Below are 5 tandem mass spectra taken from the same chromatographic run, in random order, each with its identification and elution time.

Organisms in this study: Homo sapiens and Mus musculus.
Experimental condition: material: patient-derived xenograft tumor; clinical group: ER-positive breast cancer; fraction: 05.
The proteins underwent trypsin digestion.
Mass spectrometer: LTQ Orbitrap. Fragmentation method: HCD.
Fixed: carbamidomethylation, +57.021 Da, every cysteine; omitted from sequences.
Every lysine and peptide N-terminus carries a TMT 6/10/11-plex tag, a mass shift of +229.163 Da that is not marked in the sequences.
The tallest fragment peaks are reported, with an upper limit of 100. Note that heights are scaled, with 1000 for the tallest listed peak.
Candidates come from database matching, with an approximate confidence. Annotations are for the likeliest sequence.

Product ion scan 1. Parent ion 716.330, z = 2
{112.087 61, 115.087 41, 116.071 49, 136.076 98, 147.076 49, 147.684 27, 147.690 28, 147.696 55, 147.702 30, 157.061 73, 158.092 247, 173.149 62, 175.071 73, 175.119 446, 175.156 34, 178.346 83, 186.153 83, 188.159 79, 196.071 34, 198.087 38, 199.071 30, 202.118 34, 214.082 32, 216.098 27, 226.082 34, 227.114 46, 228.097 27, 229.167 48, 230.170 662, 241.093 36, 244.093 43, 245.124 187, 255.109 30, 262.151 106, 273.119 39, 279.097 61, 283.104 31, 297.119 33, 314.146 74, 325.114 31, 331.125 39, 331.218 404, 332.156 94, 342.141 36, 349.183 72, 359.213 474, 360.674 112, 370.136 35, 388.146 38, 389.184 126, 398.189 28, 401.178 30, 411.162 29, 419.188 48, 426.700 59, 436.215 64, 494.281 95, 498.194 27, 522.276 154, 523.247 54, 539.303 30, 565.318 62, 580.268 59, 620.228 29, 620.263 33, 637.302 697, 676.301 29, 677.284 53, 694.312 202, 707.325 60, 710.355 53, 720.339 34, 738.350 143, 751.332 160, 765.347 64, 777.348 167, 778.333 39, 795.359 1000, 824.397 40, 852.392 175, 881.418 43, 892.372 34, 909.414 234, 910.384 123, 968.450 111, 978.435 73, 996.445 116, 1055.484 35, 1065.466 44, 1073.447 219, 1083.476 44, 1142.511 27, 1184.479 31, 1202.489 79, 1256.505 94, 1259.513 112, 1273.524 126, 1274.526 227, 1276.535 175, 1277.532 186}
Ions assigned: 112.087 is R-NH3 immonium; 136.076 is Y immonium; 147.076 is internal SS-CO; 157.061 is internal SS-H2O; 158.092 is y1-NH3+; 175.071 is internal SS; 175.119 is y1+; 198.087 is internal TGG-H2O; 216.098 is internal TGG; 230.170 is intact tag; 245.124 is y2-NH3+; 262.151 is y2+; 273.119 is internal TGGG; 279.097 is internal YD; 331.125 is internal DTGG; 331.218 is a1+; 332.156 is y3-NH3+; 349.183 is y3+; 359.213 is b1+; 419.188 is y4-NH3+; 436.215 is y4+; 494.281 is a2+; 522.276 is b2+; 523.247 is y5+; 580.268 is y6+; 620.263 is y7-NH3+; 637.302 is b3+; 676.301 is y8-H2O+; 677.284 is y8-NH3+; 694.312 is y8+; 707.325 is precursor-H2O++; 710.355 is a4+; 720.339 is b4-H2O+; 738.350 is b4+; 778.333 is y9-NH3+; 824.397 is a6+; 852.392 is b6+; 881.418 is a7+; 892.372 is y10-H2O+; 909.414 is b7+; 910.384 is y10+; 968.450 is a8+; 978.435 is b8-H2O+; 996.445 is b8+; 1055.484 is a9+; 1065.466 is b9-H2O+; 1073.447 is y11+; 1083.476 is b9+
Peptide: EYDTGGGSSSSR, 0.99
Recorded at 23.1 min

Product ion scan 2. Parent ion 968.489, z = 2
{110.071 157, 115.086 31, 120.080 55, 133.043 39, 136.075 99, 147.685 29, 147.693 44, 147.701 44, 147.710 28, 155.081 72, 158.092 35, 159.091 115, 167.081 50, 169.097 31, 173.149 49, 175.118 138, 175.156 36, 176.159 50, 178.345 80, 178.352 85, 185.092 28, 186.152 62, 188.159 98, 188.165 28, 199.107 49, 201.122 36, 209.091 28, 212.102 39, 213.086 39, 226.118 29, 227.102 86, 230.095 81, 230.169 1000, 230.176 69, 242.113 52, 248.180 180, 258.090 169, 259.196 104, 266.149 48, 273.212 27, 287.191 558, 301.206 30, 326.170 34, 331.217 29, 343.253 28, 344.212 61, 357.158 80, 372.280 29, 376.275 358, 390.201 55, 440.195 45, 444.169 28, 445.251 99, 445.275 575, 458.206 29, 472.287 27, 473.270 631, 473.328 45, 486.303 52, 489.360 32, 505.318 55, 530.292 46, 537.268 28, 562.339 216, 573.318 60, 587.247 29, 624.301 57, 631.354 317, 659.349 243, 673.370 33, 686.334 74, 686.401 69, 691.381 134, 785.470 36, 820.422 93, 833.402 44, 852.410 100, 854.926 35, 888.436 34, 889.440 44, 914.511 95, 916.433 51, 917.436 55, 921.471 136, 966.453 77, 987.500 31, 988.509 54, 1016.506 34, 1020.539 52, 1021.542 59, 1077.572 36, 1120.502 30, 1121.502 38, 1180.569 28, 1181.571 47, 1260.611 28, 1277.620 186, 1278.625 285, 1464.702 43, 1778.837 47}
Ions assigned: 133.043 is C(cam) immonium; 159.091 is W immonium; 201.122 is internal VT; 230.095 is internal PC-CO; 230.169 is intact tag; 258.090 is internal PC; 259.196 is a1+; 287.191 is b1+; 357.158 is internal PCV; 376.275 is y1+; 444.169 is internal WPC; 445.275 is a2+; 458.206 is internal PCVT; 473.270 is b2+; 505.318 is y2+; 562.339 is y3+; 587.247 is internal PCVTE; 631.354 is a3+; 659.349 is b3+; 673.370 is y4-H2O+; 691.381 is y4+; 820.422 is y5+; 888.436 is a5+; 916.433 is b5+; 917.436 is b5+ M+1; 921.471 is y6+; 1020.539 is y7+; 1021.542 is y7+ M+1; 1180.569 is y8+; 1277.620 is y9+; 1278.625 is y9+ M+1
Peptide: GWWPCVTEEGEK, 0.99
Recorded at 74.8 min

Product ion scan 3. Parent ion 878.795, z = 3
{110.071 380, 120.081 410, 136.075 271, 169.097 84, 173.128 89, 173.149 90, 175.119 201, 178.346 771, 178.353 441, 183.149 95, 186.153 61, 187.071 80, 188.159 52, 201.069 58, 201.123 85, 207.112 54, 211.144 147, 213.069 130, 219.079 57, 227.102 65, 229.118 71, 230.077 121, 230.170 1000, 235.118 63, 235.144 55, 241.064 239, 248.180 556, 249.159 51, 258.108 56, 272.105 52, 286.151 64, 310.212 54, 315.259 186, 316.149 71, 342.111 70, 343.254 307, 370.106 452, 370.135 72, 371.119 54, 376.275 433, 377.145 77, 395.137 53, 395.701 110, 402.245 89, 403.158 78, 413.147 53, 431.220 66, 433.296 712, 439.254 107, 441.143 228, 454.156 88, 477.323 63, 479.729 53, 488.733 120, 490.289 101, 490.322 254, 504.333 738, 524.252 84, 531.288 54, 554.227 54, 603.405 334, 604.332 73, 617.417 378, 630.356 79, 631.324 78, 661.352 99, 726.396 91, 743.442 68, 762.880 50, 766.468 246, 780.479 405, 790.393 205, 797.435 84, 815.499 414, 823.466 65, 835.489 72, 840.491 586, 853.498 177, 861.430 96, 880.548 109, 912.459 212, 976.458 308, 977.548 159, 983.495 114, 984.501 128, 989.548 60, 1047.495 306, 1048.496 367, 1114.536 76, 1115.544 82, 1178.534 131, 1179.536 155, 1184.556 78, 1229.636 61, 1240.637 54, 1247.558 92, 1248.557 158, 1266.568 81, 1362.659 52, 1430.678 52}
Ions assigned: 110.071 is H immonium; 120.081 is F immonium; 136.075 is Y immonium; 175.119 is y1+; 230.170 is intact tag; 286.151 is y2-NH3+; 310.212 is internal PLV; 315.259 is a1+; 343.254 is b1+; 377.145 is internal FND; 402.245 is y3+; 439.254 is internal PLVE; 490.322 is b2+; 531.288 is y4+; 603.405 is b3+; 630.356 is y5+; 743.442 is y6+; 766.468 is b4+; 823.466 is y7-NH3+; 835.489 is b5-H2O+; 840.491 is y7+; 853.498 is b5+; 977.548 is y8+; 1229.636 is b8+
Peptide: LFLYSFNDNNSIHPLVEVQR, 0.99
Recorded at 91.4 min

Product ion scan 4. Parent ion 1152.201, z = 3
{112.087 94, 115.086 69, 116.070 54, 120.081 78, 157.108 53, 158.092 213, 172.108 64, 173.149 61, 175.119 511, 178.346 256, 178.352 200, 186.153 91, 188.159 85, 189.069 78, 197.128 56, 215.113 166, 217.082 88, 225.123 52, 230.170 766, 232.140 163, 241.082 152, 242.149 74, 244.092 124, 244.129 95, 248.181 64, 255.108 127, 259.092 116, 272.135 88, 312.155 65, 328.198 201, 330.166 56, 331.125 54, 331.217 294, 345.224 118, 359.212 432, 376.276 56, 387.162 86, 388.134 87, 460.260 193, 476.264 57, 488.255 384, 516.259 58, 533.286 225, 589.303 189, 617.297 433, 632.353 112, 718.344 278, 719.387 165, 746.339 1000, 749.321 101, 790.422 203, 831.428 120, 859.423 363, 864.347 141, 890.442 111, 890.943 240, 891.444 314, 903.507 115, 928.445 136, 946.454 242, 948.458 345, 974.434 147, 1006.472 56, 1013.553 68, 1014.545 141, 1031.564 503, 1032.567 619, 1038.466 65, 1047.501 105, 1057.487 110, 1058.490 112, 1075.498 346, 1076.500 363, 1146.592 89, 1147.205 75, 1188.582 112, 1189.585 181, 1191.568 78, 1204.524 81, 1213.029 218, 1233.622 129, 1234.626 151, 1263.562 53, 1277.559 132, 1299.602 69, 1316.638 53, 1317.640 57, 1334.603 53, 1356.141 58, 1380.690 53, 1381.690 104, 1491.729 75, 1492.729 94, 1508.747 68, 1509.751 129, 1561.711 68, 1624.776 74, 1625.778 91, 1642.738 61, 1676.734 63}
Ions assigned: 112.087 is R-NH3 immonium; 120.081 is F immonium; 157.108 is y1-H2O+; 158.092 is y1-NH3+; 175.119 is y1+; 189.069 is internal GM; 215.113 is y2-NH3+; 217.082 is internal SE; 230.170 is intact tag; 232.140 is y2+; 241.082 is internal EE-H2O; 242.149 is internal LQ; 244.092 is internal DQ; 244.129 is internal SVG; 259.092 is internal EE; 272.135 is internal DR; 312.155 is internal EIS-H2O; 328.198 is y3-NH3+; 330.166 is internal EIS; 331.125 is internal SDQ; 331.217 is a1+; 345.224 is y3+; 359.212 is b1+; 387.162 is internal DDR; 388.134 is internal EEE; 460.260 is a2+; 476.264 is y4+; 488.255 is b2+; 516.259 is y5-NH3+; 533.286 is y5+; 589.303 is a3+; 617.297 is b3+; 632.353 is y6+; 718.344 is a4+; 719.387 is y7+; 746.339 is b4+; 790.422 is y8+; 831.428 is a5+; 859.423 is b5+; 890.442 is y16++; 903.507 is y9+; 928.445 is b6-H2O+; 946.454 is b6+; 1013.553 is y10-H2O+; 1014.545 is y10-NH3+; 1031.564 is y10+; 1032.567 is y10+ M+1; 1047.501 is a7+; 1057.487 is b7-H2O+; 1058.490 is b7-H2O+ M+1; 1075.498 is b7+; 1076.500 is b7+ M+1; 1146.592 is y11+; 1188.582 is b8+; 1233.622 is y12+; 1234.626 is y12+ M+1; 1299.602 is b9-NH3+; 1316.638 is b9+; 1317.640 is b9+ M+1; 1380.690 is y13+; 1491.729 is y14-NH3+; 1492.729 is y14-NH3+ M+1; 1508.747 is y14+
Peptide: EEEEISELQEDDRDQFSDQLASVGMLGR, 0.99
Recorded at 82.3 min

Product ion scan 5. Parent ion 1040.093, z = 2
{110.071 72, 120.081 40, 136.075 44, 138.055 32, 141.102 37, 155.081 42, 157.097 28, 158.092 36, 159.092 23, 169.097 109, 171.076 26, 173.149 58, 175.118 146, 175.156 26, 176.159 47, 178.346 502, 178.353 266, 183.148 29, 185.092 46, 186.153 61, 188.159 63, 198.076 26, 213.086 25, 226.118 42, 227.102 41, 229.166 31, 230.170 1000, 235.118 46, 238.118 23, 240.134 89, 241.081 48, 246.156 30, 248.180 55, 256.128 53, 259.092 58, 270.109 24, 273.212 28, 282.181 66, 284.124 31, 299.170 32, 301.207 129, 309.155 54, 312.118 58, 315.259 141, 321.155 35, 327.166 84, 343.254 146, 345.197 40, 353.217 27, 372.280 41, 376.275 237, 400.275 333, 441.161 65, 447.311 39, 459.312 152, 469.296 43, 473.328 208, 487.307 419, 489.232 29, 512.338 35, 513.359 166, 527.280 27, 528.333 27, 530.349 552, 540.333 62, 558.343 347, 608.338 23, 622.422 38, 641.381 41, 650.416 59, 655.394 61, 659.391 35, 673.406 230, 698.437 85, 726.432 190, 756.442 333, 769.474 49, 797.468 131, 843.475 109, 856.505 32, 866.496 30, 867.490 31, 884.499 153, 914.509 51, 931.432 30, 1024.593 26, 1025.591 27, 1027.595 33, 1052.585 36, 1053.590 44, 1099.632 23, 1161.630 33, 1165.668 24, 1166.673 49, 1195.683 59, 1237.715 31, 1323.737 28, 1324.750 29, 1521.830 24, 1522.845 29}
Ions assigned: 141.102 is internal AP-CO; 155.081 is internal GP; 157.097 is internal SP-CO; 169.097 is internal AP; 185.092 is internal SP; 227.102 is internal PE; 230.170 is intact tag; 238.118 is internal SAP-H2O; 240.134 is internal APA; 256.128 is internal SAP; 282.181 is internal PAL; 284.124 is internal PEG; 315.259 is a1+; 327.166 is internal SAPA; 343.254 is b1+; 353.217 is internal PALA; 372.280 is a2+; 376.275 is y1+; 400.275 is b2+; 459.312 is a3+; 469.296 is b3-H2O+; 473.328 is y2+; 487.307 is b3+; 512.338 is y3-H2O+; 530.349 is y3+; 540.333 is b4-H2O+; 558.343 is b4+; 641.381 is y4-H2O+; 655.394 is b5+; 659.391 is y4+; 698.437 is a6+; 726.432 is b6+; 756.442 is y5+; 769.474 is a7+; 797.468 is b7+; 843.475 is y6+; 856.505 is a8+; 866.496 is b8-H2O+; 884.499 is b8+; 914.509 is y7+; 1024.593 is a10+; 1025.591 is a10+ M+1; 1027.595 is y8+; 1052.585 is b10+; 1053.590 is b10+ M+1; 1165.668 is b11+; 1195.683 is y10+; 1323.737 is b13+; 1324.750 is b13+ M+1; 1521.830 is y14+; 1522.845 is y14+ M+1
Peptide: LGSAPAASPALASPEGPK, 0.99
Recorded at 59.3 min